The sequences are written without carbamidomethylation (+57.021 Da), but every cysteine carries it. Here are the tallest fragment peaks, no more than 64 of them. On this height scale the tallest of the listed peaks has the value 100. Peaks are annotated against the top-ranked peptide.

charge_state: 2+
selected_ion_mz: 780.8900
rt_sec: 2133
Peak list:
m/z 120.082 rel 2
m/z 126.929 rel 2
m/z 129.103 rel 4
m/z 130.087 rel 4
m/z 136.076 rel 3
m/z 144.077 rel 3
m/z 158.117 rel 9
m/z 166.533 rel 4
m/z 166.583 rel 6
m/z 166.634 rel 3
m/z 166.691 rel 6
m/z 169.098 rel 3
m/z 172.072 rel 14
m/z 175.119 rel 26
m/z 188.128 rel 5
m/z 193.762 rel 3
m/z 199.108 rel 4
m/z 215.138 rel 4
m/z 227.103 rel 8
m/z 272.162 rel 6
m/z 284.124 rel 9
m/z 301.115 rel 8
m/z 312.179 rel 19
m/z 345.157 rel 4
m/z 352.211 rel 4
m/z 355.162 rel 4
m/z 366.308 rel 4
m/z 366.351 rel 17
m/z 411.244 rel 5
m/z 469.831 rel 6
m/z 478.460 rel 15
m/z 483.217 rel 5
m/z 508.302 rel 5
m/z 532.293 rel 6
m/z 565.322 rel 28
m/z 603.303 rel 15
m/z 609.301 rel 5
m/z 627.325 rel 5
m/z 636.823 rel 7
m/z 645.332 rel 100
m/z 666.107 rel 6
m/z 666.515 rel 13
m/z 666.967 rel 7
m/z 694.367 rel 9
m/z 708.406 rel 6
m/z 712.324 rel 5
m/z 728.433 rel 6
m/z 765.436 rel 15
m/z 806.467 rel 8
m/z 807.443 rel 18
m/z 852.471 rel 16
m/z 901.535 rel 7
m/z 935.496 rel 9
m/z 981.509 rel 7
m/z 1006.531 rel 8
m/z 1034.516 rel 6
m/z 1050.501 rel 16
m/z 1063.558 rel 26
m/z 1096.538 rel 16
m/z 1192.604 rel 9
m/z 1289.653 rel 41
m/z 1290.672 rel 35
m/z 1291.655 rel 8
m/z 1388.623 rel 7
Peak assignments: 175.119 = y(1) +R, 312.179 = y(2) +H, 411.244 = y(3) +V, 508.302 = y(4) +P, 565.322 = y(5) +G, 694.367 = y(6) +Q[Deamidated], 807.443 = y(7) +L, 935.496 = y(8) +Q, 1006.531 = y(9) +A, 1063.558 = y(10) +G, 532.293 = y(10)++, 1192.604 = y(11) +E, 1289.653 = y(12) +P, 645.332 = y(12)++, 636.823 = y(12)-NH3++, 199.108 = internal PE-CO, 227.103 = internal PE, 284.124 = internal PEG, 355.162 = internal PEGA, 483.217 = internal PEGAQ
Call: DGVPEGAQLQ[Deamidated]GPVHR
Estimated probability: 98%
Matched intensity: 50% | Bonds covered: 12 of 14 | Taxon: Homo sapiens | Neutral mass: 1559.765 Da

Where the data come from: Organism(s): Homo sapiens. The sample: run type: fraction series; strain: HEK293; material: cells; dose: 25 µg peptide; fraction: 03. Digestion protease: trypsin. MS2 fragmentation method: HCD.